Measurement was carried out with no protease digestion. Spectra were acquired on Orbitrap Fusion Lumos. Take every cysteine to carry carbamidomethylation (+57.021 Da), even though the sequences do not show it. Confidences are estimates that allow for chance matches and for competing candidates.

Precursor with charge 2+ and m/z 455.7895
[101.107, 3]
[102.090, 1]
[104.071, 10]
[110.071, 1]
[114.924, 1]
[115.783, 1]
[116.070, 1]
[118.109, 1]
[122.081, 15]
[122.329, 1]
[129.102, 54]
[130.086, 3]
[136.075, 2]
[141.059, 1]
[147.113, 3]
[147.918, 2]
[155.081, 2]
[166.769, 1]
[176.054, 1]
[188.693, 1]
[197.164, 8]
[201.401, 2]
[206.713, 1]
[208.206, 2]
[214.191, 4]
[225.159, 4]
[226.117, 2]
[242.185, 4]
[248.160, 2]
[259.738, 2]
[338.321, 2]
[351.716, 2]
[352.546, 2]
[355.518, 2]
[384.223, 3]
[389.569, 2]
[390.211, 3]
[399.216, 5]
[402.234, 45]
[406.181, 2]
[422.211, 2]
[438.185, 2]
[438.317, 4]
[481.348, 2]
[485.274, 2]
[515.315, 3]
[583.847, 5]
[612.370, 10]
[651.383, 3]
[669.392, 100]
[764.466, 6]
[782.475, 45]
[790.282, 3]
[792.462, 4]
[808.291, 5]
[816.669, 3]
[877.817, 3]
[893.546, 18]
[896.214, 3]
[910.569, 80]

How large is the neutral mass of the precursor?
909.564 Da, where the mass equals 2 times (m/z − 1.00728).

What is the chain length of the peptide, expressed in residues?
A total of 9 residues.

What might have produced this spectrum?
  KIGPLPGTK (confident)

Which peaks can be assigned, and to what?
147.113 → y1
248.160 → y2
402.234 → y4
515.315 → y5
612.370 → y6
669.392 → y7
782.475 → y8
242.185 → b2
764.466 → b8
129.102 → y1-H2O
130.086 → y1-NH3
384.223 → y4-H2O
651.383 → y7-H2O
225.159 → b2-NH3
101.107 → a1
214.191 → a2
910.569 → prec
155.081 → internal GP

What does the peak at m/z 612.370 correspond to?
The ion observed at m/z 612.370 is y6. It represents the last 6 residues (PLPGTK), charge 1+.

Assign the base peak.
The signal at m/z 669.392 corresponds to y7, namely the last 7 residues (GPLPGTK), charge 1+.

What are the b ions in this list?
b2 and b8.

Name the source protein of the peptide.
F-box only protein 5 (FBXO5, Q9UKT4), residues 430 to 438.